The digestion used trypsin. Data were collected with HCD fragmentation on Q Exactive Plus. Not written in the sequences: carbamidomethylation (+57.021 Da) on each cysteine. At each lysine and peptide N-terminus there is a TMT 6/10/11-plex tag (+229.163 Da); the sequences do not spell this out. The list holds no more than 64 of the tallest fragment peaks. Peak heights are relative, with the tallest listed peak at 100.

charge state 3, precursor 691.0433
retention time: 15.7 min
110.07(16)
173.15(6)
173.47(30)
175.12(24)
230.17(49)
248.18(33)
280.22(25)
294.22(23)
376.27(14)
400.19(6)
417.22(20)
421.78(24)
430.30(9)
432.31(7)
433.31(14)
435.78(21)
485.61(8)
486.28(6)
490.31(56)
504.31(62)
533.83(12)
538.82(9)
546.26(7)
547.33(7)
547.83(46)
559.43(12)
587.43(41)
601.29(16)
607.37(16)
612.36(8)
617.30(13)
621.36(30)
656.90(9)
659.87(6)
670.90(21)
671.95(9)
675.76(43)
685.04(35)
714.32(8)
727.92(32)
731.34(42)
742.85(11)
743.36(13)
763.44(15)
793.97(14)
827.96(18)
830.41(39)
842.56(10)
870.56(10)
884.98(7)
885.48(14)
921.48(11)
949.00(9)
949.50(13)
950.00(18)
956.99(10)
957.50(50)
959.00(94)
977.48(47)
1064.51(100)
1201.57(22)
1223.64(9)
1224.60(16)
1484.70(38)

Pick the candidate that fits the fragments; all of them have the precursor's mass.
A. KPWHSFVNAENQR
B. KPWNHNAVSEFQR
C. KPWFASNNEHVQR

Choose A, KPWHSFVNAENQR.

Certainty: secure, 99%
Fragment ions: 175.12 -> y1 | 417.22 -> y3 | 546.26 -> y4 | 617.30 -> y5 | 731.34 -> y6 | 830.41 -> y7 | 977.48 -> y8 | 1064.51 -> y9 | 1201.57 -> y10 | 601.29 -> y10^2+ | 1484.70 -> y12 | 742.85 -> y12^2+ | 587.43 -> b1 | 294.22 -> b1^2+ | 870.56 -> b3 | 435.78 -> b3^2+ | 504.31 -> b4^2+ | 547.83 -> b5^2+ | 621.36 -> b6^2+ | 670.90 -> b7^2+ | 727.92 -> b8^2+ | 763.44 -> b9^2+ | 827.96 -> b10^2+ | 884.98 -> b11^2+ | 949.00 -> b12^2+ | 400.19 -> y3-NH3 | 714.32 -> y6-NH3 | 538.82 -> b5-H2O^2+ | 612.36 -> b6-H2O^2+ | 559.43 -> a1 | 842.56 -> a3 | 685.04 -> p-H2O^3+ | 110.07 -> imm(H) | 230.17 -> whole tag | 743.36 -> y12^2+ iso1 | 885.48 -> b11^2+ iso1 | 949.50 -> b12^2+ iso1 | 950.00 -> b12^2+ iso2